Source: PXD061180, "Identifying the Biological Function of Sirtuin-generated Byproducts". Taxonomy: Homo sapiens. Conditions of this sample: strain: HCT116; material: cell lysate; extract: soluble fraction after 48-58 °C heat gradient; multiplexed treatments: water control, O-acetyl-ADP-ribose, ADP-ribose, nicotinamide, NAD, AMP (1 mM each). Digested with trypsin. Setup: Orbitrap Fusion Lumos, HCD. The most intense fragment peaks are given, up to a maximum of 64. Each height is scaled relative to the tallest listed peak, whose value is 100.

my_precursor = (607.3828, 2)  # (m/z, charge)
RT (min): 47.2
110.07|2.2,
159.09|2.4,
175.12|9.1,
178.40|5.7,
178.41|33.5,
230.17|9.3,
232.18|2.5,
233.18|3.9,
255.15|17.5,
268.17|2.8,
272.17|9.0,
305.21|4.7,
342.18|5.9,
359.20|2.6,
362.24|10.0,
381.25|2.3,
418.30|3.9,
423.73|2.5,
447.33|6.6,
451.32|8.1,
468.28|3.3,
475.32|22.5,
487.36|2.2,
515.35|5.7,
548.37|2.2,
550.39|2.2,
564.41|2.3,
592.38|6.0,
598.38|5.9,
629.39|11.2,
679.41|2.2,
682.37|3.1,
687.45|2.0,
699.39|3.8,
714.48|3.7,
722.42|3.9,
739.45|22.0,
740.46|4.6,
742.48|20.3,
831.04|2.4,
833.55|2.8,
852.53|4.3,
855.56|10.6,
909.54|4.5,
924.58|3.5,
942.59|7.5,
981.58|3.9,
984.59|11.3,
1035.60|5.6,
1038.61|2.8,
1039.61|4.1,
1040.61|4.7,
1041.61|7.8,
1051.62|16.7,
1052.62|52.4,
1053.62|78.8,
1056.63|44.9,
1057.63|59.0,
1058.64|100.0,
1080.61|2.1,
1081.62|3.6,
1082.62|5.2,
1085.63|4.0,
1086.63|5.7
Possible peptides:
1. [+304.2071]-GLPGLLSPR [0.99]
Modifications: a TMTpro tag on the N-terminus
Elemental formula: C49[13C]7H97N13[15N]2O14
Share of listed intensity explained: 26%
Backbone bonds with an ion: 7 of 8
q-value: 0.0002
Peaks accounted for: y1 (175.12); y2 (272.17); y3 (359.20); y7 (739.45); y8 (852.53); b1 (362.24); b2 (475.32); b4 (629.39); b5 (742.48); b6 (855.56); b7 (942.59); y2-NH3 (255.15); y3-NH3 (342.18); y7-NH3 (722.42); b7-H2O (924.58); a2 (447.33); a5 (714.48); precursor-H2O^2 (598.38); internal LPG (268.17); internal LPGL (381.25); internal PGLLS (468.28); tag ion (305.21)